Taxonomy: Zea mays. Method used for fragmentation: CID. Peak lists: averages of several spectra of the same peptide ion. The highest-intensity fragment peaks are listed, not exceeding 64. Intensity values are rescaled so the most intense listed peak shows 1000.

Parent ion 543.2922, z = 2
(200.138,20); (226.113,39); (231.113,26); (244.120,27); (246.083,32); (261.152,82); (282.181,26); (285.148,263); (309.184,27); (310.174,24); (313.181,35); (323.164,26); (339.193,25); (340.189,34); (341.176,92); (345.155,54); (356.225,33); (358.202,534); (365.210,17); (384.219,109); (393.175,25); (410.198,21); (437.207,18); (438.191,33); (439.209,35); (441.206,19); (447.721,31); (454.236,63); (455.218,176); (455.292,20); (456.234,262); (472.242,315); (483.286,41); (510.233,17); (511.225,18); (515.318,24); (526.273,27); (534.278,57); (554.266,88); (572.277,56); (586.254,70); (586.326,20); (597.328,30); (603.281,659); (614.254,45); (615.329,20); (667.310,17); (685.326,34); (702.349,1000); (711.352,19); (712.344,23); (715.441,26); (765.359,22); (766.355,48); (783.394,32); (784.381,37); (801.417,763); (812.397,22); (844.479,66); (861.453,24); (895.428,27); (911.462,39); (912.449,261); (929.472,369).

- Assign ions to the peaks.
  y2	261.152
y3	358.202
y4	472.242
y5	603.281
y6	702.349
y7	801.417
y8	929.472
b3	285.148
b4	384.219
b5	483.286
y3-18	340.189
y3-17	341.176
y4-18	454.236
y4-17	455.218
y5-17	586.254
y6-17	685.326
y7-17	784.381
y8-17	912.449
a4	356.225
a5	455.292
precursor-18^2	534.278
int(VM)	231.113
int(MN)	246.083
int(VMN)	345.155

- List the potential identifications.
  GVQVVMNPNK
Estimated probability: 0.99
Alternatives: nothing close

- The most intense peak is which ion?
  m/z 702.349 is labelled y6, which refers to the last 6 residues (VMNPNK), charge 1+.

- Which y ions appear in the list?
  y2, y3, y4, y5, y6, y7 and y8.